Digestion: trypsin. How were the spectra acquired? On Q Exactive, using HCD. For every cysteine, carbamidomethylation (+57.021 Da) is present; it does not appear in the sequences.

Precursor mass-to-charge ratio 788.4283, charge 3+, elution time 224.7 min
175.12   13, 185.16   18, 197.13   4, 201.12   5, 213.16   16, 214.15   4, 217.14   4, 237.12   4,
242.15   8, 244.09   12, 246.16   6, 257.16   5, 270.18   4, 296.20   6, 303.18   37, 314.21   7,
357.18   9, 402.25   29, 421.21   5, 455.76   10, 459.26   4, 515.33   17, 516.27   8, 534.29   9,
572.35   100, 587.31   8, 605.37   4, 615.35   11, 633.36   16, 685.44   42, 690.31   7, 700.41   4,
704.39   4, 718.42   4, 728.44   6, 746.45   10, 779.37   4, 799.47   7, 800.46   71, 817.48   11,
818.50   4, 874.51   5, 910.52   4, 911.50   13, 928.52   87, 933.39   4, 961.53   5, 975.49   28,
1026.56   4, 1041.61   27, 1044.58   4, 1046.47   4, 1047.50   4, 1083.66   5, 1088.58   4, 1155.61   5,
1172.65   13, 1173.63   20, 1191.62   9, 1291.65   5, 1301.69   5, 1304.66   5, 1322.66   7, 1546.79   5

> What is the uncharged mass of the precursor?
Neutral mass: 2362.263 Da; formula: (m/z − 1.00728) × 3.

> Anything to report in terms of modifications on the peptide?
No modifications to list.

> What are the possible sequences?
LVTYGVLAGSTEMIQDIGLVGAR (99%)

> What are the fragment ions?
y(1) 175.12, a(2) 185.16, int(VT) 201.12, b(2) 213.16, int(IQ-CO) 214.15, int(IQ) 242.15, int(QD) 244.09, y(2) 246.16, int(GVL) 270.18, b(3)-H2O 296.20, y(3) 303.18, b(3) 314.21, int(IQD) 357.18, y(4) 402.25, int(VTYG) 421.21, y(9)-H2O^2+ 455.76, b(4)-H2O 459.26, y(5) 515.33, b(5) 534.29, y(6) 572.35, a(6) 605.37, b(6)-H2O 615.35, b(6) 633.36, y(7) 685.44, b(7)-H2O 728.44, b(7) 746.45, b(8)-H2O 799.47, y(8) 800.46, b(8) 817.48, b(9) 874.51, y(9)-H2O 910.52, y(9)-NH3 911.50, y(9) 928.52, b(10) 961.53, y(10) 1041.61, b(11)-H2O 1044.58, y(11)-NH3 1155.61, y(11) 1172.65, b(12) 1191.62, y(12) 1301.69, b(13)-H2O 1304.66, b(13) 1322.66, y(15) 1546.79

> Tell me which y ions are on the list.
y1, y2, y3, y4, y5, y6, y7, y8, y9, y10, y11, y12 and y15.

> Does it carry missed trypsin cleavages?
None.

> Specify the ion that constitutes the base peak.
The identity of the m/z 572.35 peak is y(6): the last 6 residues (GLVGAR), charge 1+.